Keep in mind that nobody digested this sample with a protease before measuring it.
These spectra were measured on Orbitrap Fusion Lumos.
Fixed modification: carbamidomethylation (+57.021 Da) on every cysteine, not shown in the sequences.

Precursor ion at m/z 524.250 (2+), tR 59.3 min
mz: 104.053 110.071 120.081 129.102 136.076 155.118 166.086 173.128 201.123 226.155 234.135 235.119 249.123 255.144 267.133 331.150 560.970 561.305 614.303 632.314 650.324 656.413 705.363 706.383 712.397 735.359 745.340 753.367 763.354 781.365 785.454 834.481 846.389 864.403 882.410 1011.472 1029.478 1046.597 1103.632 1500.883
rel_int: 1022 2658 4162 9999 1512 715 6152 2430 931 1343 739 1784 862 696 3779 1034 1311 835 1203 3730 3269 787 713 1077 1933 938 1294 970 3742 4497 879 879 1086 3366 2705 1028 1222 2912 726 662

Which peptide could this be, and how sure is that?
HPNLTSMTF (confidence 98%)

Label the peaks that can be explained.
166.09 y1, 267.13 y2, 235.12 b2, 650.32 b6, 781.37 b7, 882.41 b8, 249.12 y2-H2O, 331.15 b3-H2O, 632.31 b6-H2O, 763.35 b7-H2O, 864.40 b8-H2O, 753.37 a7, 104.05 imm(M), 110.07 imm(H), 120.08 imm(F)

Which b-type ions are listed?
b2, b6, b7 and b8.